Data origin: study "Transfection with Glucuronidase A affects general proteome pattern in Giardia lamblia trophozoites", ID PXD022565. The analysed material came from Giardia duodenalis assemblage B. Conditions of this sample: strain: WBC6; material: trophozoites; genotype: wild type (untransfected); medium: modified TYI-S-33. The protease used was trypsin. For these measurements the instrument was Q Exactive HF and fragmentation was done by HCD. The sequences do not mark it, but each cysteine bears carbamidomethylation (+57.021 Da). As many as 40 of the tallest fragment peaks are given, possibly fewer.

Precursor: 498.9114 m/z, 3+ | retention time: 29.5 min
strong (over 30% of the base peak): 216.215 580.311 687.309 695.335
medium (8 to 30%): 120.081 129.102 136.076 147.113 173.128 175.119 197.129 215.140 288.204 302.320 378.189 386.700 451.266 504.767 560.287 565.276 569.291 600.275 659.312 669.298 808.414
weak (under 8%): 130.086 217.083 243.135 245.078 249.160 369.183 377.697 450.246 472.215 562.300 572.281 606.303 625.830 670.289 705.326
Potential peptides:
- ADREQSIDEYLR [confident, 99%]
Mods: none
Calculated monoisotopic mass: 1493.7110 Da
Mass error: +0.9 ppm
Bond coverage: 8 of 11
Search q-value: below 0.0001
Measured neutral mass: 1493.712 Da
Peak identities: 175.119 y1, 288.204 y2, 451.266 y3, 580.311 y4, 695.335 y5, 808.414 y6, 472.215 b4, 600.275 b5, 687.309 b6, 562.300 y4-H2O, 669.298 b6-H2O, 572.281 a5, 659.312 a6, 217.083 int(DE-CO), 245.078 int(DE), 136.076 immonium Y